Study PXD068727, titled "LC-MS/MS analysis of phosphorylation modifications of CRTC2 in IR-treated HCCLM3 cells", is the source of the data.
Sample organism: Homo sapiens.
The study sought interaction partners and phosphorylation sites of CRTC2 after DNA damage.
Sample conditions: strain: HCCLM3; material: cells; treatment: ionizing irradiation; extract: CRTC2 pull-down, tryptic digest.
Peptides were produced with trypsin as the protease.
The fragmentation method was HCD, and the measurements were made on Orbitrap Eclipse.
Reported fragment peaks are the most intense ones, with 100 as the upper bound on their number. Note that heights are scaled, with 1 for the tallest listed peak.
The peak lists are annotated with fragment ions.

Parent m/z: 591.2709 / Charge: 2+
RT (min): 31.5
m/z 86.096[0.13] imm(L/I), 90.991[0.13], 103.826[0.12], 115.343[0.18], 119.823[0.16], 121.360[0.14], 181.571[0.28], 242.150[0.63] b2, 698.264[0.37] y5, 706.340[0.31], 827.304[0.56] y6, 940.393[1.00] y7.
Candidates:
1. LQLEAC[+119.0041]ETR (confidence 35%)
Precursor neutral mass: 1180.527 Da